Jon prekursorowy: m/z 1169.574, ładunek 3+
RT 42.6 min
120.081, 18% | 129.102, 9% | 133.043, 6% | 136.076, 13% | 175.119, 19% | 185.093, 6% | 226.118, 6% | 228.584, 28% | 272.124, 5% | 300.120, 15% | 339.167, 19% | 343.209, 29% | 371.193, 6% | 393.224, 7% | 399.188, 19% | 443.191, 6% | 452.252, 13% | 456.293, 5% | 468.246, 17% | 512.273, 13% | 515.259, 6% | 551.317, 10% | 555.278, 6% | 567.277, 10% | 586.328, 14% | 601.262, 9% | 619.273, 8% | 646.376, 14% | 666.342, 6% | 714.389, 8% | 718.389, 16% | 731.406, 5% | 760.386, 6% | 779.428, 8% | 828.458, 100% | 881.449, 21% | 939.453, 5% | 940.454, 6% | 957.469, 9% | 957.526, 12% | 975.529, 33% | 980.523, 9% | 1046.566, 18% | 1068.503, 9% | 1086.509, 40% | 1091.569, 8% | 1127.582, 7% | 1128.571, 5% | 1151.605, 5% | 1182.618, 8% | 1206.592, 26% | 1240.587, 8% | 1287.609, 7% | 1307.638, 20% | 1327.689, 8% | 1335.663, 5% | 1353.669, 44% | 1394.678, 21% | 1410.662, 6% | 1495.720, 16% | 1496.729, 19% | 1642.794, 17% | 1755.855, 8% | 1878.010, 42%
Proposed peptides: {"EPSFASPAGLEPGLPSDVLFTSTC[+57.0215]AFPSSTLPAR": "99%"}
PTMs: carbamidomethylation on C24
Elemental formula: C157H240N38O51S
Calculated mass: 3505.7075 Da
Share of listed intensity explained: 67%
Bond coverage: 17 of 33
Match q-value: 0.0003
Precursor neutral mass: 3505.700 Da
Interpreted peaks:
120.081, 18% (imm(F)) | 129.102, 9% (n/a) | 133.043, 6% (imm(C(cam))) | 136.076, 13% (n/a) | 175.119, 19% (y1) | 185.093, 6% (int PS) | 226.118, 6% (int PAG) | 228.584, 28% (n/a) | 272.124, 5% (int PSS) | 300.120, 15% (int PSD) | 339.167, 19% (n/a) | 343.209, 29% (y3) | 371.193, 6% (int AGLE) | 393.224, 7% (n/a) | 399.188, 19% (int PSDV) | 443.191, 6% (b4-H2O) | 452.252, 13% (int PGLPS) | 456.293, 5% (y4) | 468.246, 17% (int PAGLE) | 512.273, 13% (int PSDVL) | 515.259, 6% (n/a) | 551.317, 10% (n/a) | 555.278, 6% (n/a) | 567.277, 10% (int PGLPSD) | 586.328, 14% (n/a) | 601.262, 9% (b6-H2O) | 619.273, 8% (b6) | 646.376, 14% (n/a) | 666.342, 6% (n/a) | 714.389, 8% (n/a) | 718.389, 16% (n/a) | 731.406, 5% (y7) | 760.386, 6% (n/a) | 779.428, 8% (n/a) | 828.458, 100% (y8) | 881.449, 21% (n/a) | 939.453, 5% (b10-H2O) | 940.454, 6% (b10-H2O iso1) | 957.469, 9% (b10) | 957.526, 12% (y9-H2O) | 975.529, 33% (y9) | 980.523, 9% (n/a) | 1046.566, 18% (y10) | 1068.503, 9% (b11-H2O) | 1086.509, 40% (b11) | 1091.569, 8% (n/a) | 1127.582, 7% (n/a) | 1128.571, 5% (n/a) | 1151.605, 5% (n/a) | 1182.618, 8% (n/a) | 1206.592, 26% (y11) | 1240.587, 8% (b13) | 1287.609, 7% (n/a) | 1307.638, 20% (y12) | 1327.689, 8% (n/a) | 1335.663, 5% (b14-H2O) | 1353.669, 44% (b14) | 1394.678, 21% (y13) | 1410.662, 6% (n/a) | 1495.720, 16% (y14) | 1496.729, 19% (y14 iso1) | 1642.794, 17% (y15) | 1755.855, 8% (n/a) | 1878.010, 42% (n/a)

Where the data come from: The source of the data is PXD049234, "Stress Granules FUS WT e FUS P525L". Origin (species): Homo sapiens. Digestion was done with trypsin. These are HCD spectra acquired on Orbitrap Exploris 480.